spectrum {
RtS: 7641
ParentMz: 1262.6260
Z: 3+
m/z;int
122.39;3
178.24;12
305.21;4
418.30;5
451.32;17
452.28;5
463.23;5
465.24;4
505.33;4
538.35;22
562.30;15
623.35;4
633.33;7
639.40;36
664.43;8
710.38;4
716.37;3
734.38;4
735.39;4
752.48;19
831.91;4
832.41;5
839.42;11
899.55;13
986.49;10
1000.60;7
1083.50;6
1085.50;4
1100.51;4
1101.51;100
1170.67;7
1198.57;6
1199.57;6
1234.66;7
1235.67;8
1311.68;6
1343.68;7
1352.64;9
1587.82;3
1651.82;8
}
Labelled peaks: 451.32 is y1 +K[TMTpro], 538.35 is y2 +S, 639.40 is y3 +T, 752.48 is y4 +I, 899.55 is y5 +F, 1000.60 is y6 +T, 1234.66 is y8 +SM[Oxidation], 452.28 is b1 +[TMTpro]-F, 623.35 is b3 +GN, 710.38 is b4 +S, 839.42 is b5 +E, 986.49 is b6 +F, 1101.51 is b7 +D, 1198.57 is b8 +P, 1352.64 is b10 +PG, 1170.67 is y8-CH4SO, 716.37 is y10-NH3(2+), 1083.50 is b7-H2O, 463.23 is PPGPN internal, 465.24 is PGPNV internal, 562.30 is PPGPNV internal, 305.21 is cleaved tag, 1199.57 is b8 13C, 1235.67 is y8 13C
Match: [TMTpro]-FGNSEFDPPGPNVATTTVSDDVSM[Oxidation]TFITSK[TMTpro] (prob. 99%)
Mods: a TMTpro tag on the N-terminus, oxidation on M24 and a TMTpro tag on K30
Chemical formula: C154[13C]14H259N35[15N]4O57S
Monoisotopic mass: 3784.8639 Da
Error: -2.0 ppm
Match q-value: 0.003
Source protein: Eukaryotic translation initiation factor 3 subunit G (EIF3G, O75821)
Neutral mass: 3784.856 Da

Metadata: The material is from Homo sapiens. The sample: strain: GSC456; material: glioblastoma stem cells; health: glioblastoma; fraction: 04. Digested with trypsin. Spectra from Orbitrap Fusion Lumos, fragmentation method HCD.